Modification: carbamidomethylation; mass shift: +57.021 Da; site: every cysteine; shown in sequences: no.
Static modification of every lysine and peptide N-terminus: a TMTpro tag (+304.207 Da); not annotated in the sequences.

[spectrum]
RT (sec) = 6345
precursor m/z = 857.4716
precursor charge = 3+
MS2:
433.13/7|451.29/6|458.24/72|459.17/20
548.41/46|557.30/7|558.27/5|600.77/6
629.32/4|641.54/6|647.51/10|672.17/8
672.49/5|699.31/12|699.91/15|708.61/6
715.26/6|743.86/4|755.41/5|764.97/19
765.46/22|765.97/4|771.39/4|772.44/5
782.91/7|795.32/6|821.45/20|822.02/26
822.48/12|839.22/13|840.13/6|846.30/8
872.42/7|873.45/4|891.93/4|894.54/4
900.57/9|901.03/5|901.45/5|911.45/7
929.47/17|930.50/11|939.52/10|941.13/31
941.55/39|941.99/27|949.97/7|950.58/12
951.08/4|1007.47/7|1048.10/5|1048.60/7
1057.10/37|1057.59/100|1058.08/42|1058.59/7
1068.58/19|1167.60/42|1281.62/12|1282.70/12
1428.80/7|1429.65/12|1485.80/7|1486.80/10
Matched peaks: y4 458.24 | y5 557.30 | y6 672.17 | y7 771.39 | y8 872.42 | y9 929.47 | b12(2+) 708.61 | b13(2+) 764.97 | b14(2+) 821.45 | b16(2+) 900.57 | b17(2+) 949.97 | b18(2+) 1007.47 | b19(2+) 1057.10 | y9-H2O 911.45 | b12-H2O(2+) 699.31 | b17-H2O(2+) 941.13 | b19-H2O(2+) 1048.10 | y4 iso1 459.17 | y8 iso1 873.45 | y9 iso1 930.50
ID: TEPEIAAALGSALLGTVDVPGER
Confidence in the match: 90%
PTMs: only the fixed ones
Precursor mass error: +0.2 ppm
Explained intensity: 33%
Backbone bonds with an ion: 8 of 22
Taxon: Streptomyces formicae
Measured neutral mass: 2569.393 Da
Residues the ladder does not order: T1-A12, P20-R23

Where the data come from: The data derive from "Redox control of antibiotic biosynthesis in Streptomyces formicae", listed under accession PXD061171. Sample organism: Streptomyces formicae. The sample: material: whole-cell biomass; medium: SFM agar; time: 5 days growth. Peptides were generated by digestion with trypsin. Instrument = Orbitrap Eclipse; fragmentation = CID. Fragment m/z values are accurate only to about 0.5.